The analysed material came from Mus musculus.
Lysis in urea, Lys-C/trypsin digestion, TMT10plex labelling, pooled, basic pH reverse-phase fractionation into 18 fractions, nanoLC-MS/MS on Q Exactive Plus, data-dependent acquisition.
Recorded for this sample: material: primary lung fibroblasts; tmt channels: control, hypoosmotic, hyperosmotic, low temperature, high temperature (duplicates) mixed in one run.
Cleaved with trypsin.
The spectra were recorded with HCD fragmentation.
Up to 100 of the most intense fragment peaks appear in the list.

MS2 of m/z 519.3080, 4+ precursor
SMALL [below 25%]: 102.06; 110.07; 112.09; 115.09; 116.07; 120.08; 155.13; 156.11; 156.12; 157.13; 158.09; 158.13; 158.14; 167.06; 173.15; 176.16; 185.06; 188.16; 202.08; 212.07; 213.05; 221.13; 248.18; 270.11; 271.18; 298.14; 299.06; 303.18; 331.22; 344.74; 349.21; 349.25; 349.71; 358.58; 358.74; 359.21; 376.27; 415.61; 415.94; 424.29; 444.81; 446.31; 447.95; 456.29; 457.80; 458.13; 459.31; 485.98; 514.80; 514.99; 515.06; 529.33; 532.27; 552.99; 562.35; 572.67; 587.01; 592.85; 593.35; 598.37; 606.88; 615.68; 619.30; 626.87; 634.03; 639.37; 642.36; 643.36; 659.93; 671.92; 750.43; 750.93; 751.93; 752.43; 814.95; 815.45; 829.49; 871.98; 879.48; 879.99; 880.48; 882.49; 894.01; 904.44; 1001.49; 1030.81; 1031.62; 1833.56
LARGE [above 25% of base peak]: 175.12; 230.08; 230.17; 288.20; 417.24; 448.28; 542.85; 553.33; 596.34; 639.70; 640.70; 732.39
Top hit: [+229.1629]-EK[+229.1629]K[+229.1629]PGDLSDELR, firm
PTMs: a TMT 6/10/11-plex tag on the N-terminus, a TMT 6/10/11-plex tag on K2 and a TMT 6/10/11-plex tag on K3
Molecular formula: C82[13C]12H159N20[15N]3O28
Monoisotopic mass: 2073.2039 Da
Mass error: -0.5 ppm
Bonds covered: 10 of 11
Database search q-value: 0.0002
Taxon: Mus musculus
Observed mass: 2073.203 Da
Order not shown by the fragments: G5-D6
What each peak is: imm(E) 102.06 | imm(R-NH3) 112.09 | y1-NH3 158.09 | y1 175.12 | tag ion 230.17 | PGD internal 270.11 | y2-NH3 271.18 | y2 288.20 | a1 331.22 | b3+++ 358.58 | b2++ 358.74 | b1 359.21 | y3 417.24 | b6+++ 448.28 | b7+++ 485.98 | prec-H2O++++ 514.80 | b8+++ 514.99 | prec-NH3++++ 515.06 | y4 532.27 | b9+++ 553.33 | y11+++ 572.67 | b10+++ 596.34 | y5 619.30 | b6++ 671.92 | y6 732.39 | b9++ 829.49 | b10++ 894.01 | y8 904.44 | y9 1001.49